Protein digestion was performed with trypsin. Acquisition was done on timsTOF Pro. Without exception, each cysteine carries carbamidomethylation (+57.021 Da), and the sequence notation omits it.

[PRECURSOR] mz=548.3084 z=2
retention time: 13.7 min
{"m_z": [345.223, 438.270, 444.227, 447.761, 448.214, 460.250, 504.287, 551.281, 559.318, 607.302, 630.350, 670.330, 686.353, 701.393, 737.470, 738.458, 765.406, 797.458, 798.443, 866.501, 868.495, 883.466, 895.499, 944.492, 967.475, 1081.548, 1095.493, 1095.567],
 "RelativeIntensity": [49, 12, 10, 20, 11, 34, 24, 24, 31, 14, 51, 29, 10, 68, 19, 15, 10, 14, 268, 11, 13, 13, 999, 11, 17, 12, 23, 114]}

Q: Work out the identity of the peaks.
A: y3 at 345.223, y4 at 460.250, y5 at 559.318, y6 at 630.350, y7 at 701.393, y8 at 798.443, y9 at 895.499, internal PPAAVN[Deamidated] at 551.281

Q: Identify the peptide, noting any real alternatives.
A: SLPPAAVN[Deamidated]GIR
Confidence: secure, 99%
Not ruled out: -

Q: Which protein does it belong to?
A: Uncharacterized protein (Amuc_0174, B2ULX4), residues 62 to 72.

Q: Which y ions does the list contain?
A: y3, y4, y5, y6, y7, y8 and y9.

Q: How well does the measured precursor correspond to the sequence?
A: With a calculated m/z of 548.3115, the error comes to -5.6 ppm.

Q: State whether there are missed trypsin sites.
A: No, none.